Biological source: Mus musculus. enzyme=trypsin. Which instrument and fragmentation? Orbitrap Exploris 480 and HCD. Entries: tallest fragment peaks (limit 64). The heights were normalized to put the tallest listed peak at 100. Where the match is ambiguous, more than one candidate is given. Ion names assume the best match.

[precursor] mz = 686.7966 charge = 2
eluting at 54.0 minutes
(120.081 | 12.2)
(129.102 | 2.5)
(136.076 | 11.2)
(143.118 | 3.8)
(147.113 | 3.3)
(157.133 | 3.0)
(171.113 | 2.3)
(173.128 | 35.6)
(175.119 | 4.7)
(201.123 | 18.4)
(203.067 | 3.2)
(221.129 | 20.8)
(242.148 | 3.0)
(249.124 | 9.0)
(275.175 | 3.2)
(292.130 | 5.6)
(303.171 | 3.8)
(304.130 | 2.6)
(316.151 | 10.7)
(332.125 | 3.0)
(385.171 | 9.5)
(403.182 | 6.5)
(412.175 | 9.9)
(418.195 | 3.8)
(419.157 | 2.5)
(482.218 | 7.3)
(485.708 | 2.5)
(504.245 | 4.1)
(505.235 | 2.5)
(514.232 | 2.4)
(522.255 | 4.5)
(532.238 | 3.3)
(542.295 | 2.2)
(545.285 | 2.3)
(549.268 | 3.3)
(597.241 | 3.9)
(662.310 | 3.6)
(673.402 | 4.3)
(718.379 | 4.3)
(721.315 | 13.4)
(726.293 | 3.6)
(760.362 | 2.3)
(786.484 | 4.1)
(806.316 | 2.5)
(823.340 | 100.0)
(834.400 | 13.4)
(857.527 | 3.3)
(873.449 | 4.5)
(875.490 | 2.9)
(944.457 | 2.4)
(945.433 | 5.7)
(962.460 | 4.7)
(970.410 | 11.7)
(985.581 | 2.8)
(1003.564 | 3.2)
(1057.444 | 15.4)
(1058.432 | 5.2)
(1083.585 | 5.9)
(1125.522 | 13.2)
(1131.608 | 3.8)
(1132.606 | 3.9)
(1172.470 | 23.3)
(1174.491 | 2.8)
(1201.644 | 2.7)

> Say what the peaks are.
120.08 F immonium | 173.13 a2 | 175.12 y1 | 201.12 b2 | 203.07 DS internal | 316.15 b3 | 385.17 b4-H2O | 403.18 b4 | 412.18 y6(2+) | 482.22 y3 | 485.71 y7(2+) | 532.24 b5-H2O | 597.24 y4 | 726.29 y5 | 806.32 y6-NH3 | 823.34 y6 | 970.41 y7 | 1057.44 y8 | 1172.47 y9

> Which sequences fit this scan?
SLDSFPEDFC(cam)R 99%
Likely interfering peptide: TFYQIGDSWEK, 2+, precursor 687.32. Ions: 147.11 y1 | 249.12 b2 | 549.27 y4 | 721.32 y6 | 834.40 y7 | 962.46 y8 | 1125.52 y9